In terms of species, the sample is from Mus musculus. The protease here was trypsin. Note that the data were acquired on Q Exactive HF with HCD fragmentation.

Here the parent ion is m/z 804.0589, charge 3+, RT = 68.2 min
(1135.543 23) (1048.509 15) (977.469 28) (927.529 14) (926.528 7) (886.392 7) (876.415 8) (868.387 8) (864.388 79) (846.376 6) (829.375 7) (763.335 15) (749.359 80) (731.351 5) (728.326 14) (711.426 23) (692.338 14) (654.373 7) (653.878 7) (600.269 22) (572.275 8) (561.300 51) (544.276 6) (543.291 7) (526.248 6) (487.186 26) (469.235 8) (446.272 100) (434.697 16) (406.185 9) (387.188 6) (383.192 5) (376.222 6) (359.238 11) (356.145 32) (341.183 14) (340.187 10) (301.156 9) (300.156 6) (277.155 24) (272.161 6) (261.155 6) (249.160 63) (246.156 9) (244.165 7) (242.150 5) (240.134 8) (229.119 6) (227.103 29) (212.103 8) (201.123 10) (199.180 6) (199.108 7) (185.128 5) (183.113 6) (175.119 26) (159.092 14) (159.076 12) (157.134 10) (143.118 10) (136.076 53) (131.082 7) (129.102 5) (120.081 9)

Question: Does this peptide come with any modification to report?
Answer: Yes. To report: deamidation on N18.

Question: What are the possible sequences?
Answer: IYPEEMIQTGISAIDGMN[+0.9840]SIAR
Certainty: 0.99

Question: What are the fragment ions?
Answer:
mz,ion
446.27,y4
749.36,y7
864.39,y8
249.16,a2
136.08,immonium Y
561.30,y5
356.15,PEE internal
227.10,PE internal
977.47,y9
487.19,PEEM internal
175.12,y1
277.16,b2
1135.54,y11
600.27,PEEMI internal
763.34,b6
1048.51,y10
728.33,PEEMIQ internal
692.34,y6
159.08,TG internal
359.24,y3
201.12,IS internal
157.13,AI-CO internal
246.16,y2
876.42,b7
543.29,y5-H2O
199.11,PE-CO internal
131.08,TG-CO internal
229.12,ID internal
846.38,y8-H2O
183.11,IS-H2O internal
544.28,y5-NH3
387.19,SAID internal
272.16,TGI internal
300.16,AID internal
242.15,IQ internal
185.13,AI internal
731.35,y7-H2O

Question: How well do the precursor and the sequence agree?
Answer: The calculated m/z comes out at 804.0591, for an error of -0.3 ppm.